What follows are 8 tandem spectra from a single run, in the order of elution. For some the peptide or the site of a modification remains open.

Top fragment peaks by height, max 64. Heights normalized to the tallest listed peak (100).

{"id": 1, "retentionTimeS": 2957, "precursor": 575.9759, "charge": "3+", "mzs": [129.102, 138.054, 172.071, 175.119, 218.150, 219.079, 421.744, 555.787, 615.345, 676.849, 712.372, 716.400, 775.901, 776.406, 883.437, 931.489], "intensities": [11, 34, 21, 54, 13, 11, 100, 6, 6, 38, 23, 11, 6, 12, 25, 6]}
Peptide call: GNLAAGGRGEARPLTER as its M+1 isotope
How sure: 0.80
Other possibilities: none
Ion assignments:
| m/z | ion |
|---|---|
| 175.119 | y1 |
| 615.345 | y5 |
| 421.744 | y7^2 |
| 172.071 | b2 |
| 883.437 | b10 |
| 555.787 | b12^2 |
| 775.901 | b16^2 |
| 676.849 | y13-NH3^2 |
| 712.372 | y14-NH3^2 |
| 776.406 | b16^2 isotope |

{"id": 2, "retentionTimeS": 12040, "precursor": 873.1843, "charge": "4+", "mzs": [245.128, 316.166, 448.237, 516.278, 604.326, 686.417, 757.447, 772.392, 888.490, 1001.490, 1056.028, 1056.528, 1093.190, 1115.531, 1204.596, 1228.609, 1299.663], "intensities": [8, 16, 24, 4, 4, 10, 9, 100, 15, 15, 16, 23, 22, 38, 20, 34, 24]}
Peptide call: LPPVMTGSHIDTQPTGGKFDGC(cam)FGVMAGLEVIR as its M+2 isotope
How sure: 0.40
Other possibilities: LPPVMTGSHIDTQPTGGKFDGC(cam)FGVMAGLEVLR as its M+2 isotope (confidence 0.15)
Ion assignments, taking the likeliest candidate:
| m/z | ion |
|---|---|
| 686.417 | y6 |
| 757.447 | y7 |
| 888.490 | y8 |
| 1056.028 | y20^2 |
| 1093.190 | y31^3 |
| 1056.528 | y20^2 isotope |

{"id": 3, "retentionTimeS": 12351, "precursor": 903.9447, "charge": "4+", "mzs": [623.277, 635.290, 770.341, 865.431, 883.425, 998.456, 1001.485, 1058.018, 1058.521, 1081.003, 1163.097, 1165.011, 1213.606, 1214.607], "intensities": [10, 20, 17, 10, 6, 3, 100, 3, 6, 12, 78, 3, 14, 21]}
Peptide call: HDLQEFIDSTTPLIPVNDEDRETQPTLGFQR as its M+1 isotope
How sure: 0.90
Other possibilities: none
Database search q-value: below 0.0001
From protein: ATP-dependent serine protease (clpA, Q88FS5)
Position in protein: 56-86
Ion assignments:
| m/z | ion |
|---|---|
| 1001.485 | y17^2 |
| 1058.018 | y18^2 |
| 1163.097 | y20^2 |
| 1213.606 | y21^2 |
| 623.277 | b5 |
| 770.341 | b6 |
| 883.425 | b7 |
| 998.456 | b8 |
| 865.431 | b7-H2O |
| 635.290 | b11-H2O^2 |
| 1058.521 | y18^2 isotope |

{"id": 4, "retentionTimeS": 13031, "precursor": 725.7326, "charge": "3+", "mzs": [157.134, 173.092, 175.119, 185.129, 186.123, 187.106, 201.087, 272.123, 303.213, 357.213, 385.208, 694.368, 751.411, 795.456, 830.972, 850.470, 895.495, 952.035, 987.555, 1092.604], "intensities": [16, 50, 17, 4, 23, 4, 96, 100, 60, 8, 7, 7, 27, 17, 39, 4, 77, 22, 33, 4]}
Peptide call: AEAIEAAEALLNKVGIYDKR as its M+1 isotope
How sure: 0.99
Other possibilities: none
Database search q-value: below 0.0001
From protein: Arginine/ornithine transport ATP-binding protein AotP (aotP, Q88R51)
Position in protein: 128-147
Ion assignments:
| m/z | ion |
|---|---|
| 175.119 | y1 |
| 303.213 | y2 |
| 751.411 | y6 |
| 850.470 | y7 |
| 795.456 | y14^2 |
| 830.972 | y15^2 |
| 895.495 | y16^2 |
| 952.035 | y17^2 |
| 987.555 | y18^2 |
| 201.087 | b2 |
| 272.123 | b3 |
| 385.208 | b4 |
| 173.092 | a2 |
| 357.213 | a4 |
| 157.134 | int. AI-CO |
| 185.129 | int. AI |

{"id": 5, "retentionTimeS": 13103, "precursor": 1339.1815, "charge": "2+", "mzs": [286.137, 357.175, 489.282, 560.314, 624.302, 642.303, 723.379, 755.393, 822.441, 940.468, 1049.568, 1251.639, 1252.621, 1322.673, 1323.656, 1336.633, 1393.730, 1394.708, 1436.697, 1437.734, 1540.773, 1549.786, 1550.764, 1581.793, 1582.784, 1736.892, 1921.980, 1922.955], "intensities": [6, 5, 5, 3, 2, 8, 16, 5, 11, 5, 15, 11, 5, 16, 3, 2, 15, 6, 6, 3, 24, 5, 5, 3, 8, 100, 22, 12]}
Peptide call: GIDIAGDLGQPVFAASDGAVVYAGSGLR as its M+1 isotope
How sure: 0.90
Other possibilities: none
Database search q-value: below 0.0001
From protein: Metallopeptidase, M23B subfamily (PP_1622, Q88ME9)
Position in protein: 164-191
Ion assignments:
| m/z | ion |
|---|---|
| 489.282 | y5 |
| 560.314 | y6 |
| 723.379 | y7 |
| 822.441 | y8 |
| 1049.568 | y11 |
| 1251.639 | y13 |
| 1322.673 | y14 |
| 1393.730 | y15 |
| 1540.773 | y16 |
| 1736.892 | y18 |
| 1921.980 | y20 |
| 286.137 | b3 |
| 642.303 | b7 |
| 755.393 | b8 |
| 940.468 | b10 |
| 624.302 | b7-H2O |
| 357.175 | int. DIAG |

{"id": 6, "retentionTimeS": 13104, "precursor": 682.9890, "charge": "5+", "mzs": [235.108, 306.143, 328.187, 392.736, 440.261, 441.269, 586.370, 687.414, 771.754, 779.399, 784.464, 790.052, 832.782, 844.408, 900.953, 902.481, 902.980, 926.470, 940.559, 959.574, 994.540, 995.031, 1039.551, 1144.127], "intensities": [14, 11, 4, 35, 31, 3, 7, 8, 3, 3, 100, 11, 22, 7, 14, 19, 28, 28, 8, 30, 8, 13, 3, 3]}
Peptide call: IVFLHHVLPGPASQSYGLAVAQLAGVPTAVIQR as its M+1 isotope
How sure: 0.60
Other possibilities: none
Ion assignments:
| m/z | ion |
|---|---|
| 586.370 | y5 |
| 687.414 | y6 |
| 784.464 | y7 |
| 392.736 | y7^2 |
| 940.559 | y9 |
| 959.574 | b8 |
| 902.481 | b17^2 |
| 994.540 | b19^2 |
| 902.980 | b17^2 isotope |

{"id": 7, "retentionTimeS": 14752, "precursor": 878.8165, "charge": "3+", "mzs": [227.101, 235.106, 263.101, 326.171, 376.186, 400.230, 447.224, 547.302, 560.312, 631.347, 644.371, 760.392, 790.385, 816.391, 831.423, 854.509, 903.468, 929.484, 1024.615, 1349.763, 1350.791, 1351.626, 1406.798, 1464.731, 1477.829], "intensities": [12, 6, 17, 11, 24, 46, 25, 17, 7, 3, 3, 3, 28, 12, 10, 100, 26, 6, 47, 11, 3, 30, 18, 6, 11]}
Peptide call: DFIALAEAPEVAGPEVGLPLTLSAPR as its M+1 isotope
How sure: 0.90
Other possibilities: none
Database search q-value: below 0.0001
From protein: Paraquat-inducible protein B (PP_0599, Q88Q96)
Position in protein: 617-642
Ion assignments:
| m/z | ion |
|---|---|
| 644.371 | y6 |
| 854.509 | y8 |
| 1024.615 | y10 |
| 1406.798 | y14 |
| 1477.829 | y15 |
| 263.101 | b2 |
| 376.186 | b3 |
| 447.224 | b4 |
| 560.312 | b5 |
| 631.347 | b6 |
| 760.392 | b7 |
| 831.423 | b8 |
| 235.106 | a2 |
| 227.101 | int. PE |
| 326.171 | int. PEV |

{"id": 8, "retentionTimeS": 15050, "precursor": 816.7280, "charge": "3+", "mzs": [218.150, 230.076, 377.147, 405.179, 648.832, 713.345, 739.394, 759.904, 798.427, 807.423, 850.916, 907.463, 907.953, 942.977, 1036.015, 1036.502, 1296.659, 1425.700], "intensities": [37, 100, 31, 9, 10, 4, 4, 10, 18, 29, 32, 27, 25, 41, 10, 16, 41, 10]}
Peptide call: DNFWALFQEPAFDRYITDAK as its M+1 isotope
How sure: 0.90
Other possibilities: none
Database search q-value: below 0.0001
From protein: Esterified fatty acid cis/trans isomerase (cti, Q88KB4)
Position in protein: 374-393
Ion assignments:
| m/z | ion |
|---|---|
| 218.150 | y2 |
| 1296.659 | y11 |
| 648.832 | y11^2 |
| 1425.700 | y12 |
| 713.345 | y12^2 |
| 850.916 | y14^2 |
| 907.463 | y15^2 |
| 942.977 | y16^2 |
| 1036.015 | y17^2 |
| 230.076 | b2 |
| 377.147 | b3 |
| 405.179 | int. FQE |

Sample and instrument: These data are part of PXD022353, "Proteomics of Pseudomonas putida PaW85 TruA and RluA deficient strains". Origin (species): Pseudomonas putida KT2440. Sample conditions: strain: PaW85 (KT2440 isogenic); material: whole cells; genotype: rluA deletion; medium: M9 glucose + casamino acids; time: mid-log phase. Digestion protease: trypsin. Spectrometer: LTQ Orbitrap XL.